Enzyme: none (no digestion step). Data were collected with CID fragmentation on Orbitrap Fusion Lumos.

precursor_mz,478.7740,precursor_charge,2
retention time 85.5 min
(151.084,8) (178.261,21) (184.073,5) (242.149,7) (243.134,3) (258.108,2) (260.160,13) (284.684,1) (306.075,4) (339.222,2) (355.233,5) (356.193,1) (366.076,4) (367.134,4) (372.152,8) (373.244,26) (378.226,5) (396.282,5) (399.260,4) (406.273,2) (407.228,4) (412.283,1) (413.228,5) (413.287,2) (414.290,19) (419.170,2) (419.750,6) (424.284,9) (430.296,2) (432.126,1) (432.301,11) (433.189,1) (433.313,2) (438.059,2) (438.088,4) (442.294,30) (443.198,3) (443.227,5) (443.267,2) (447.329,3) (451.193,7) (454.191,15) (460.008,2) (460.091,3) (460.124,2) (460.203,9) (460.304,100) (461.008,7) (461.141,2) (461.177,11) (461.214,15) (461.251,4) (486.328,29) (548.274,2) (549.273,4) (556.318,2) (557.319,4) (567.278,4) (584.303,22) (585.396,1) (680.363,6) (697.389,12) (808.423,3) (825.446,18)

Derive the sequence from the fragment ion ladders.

From precursor m/z 478.7740 and charge 2+, the neutral mass comes to 955.533 Da.

Series: y; read from: C-terminus; start: water plus a proton (19.018):
y2 260.160: +241.142 = a gap, perhaps L/I + Q
y3 373.244: +113.084 = L/I
y4 486.328: +113.084 = L/I
y5 585.396: +99.068 = V
MH+ - last y ion: 371.14 = a gap, left open

Series: b; read from: N-terminus; start: a proton (1.007):
b(n) 258.108: +257.101 = a gap, perhaps A + W, or E + Q
b(n) 372.152: +114.044 = N
b(n) 584.303: +212.151 = a gap, perhaps L/I + V
b(n) 697.389: +113.086 = L/I
b(n) 825.446: +128.057 = Q
The last b ion falls 113.08 short of MH+ minus water, which corresponds to L/I

Result: [257.101]NVLLQL, incomplete where a mass is shown. Each L may be isoleucine.

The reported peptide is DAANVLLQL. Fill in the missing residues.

DAA weighs 257.101, for the gap of 257.101.
Total: 955.534 Da calculated, 955.533 Da from the precursor.

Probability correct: 99%
What each peak is: 242.149 -> y2-H2O; 243.134 -> y2-NH3; 258.108 -> b3; 260.160 -> y2; 355.233 -> y3-H2O; 356.193 -> internal AANV; 372.152 -> b4; 373.244 -> y3; 454.191 -> b5-NH3; 486.328 -> y4; 567.278 -> b6-NH3; 584.303 -> b6; 585.396 -> y5; 680.363 -> b7-NH3; 697.389 -> b7; 808.423 -> b8-NH3; 825.446 -> b8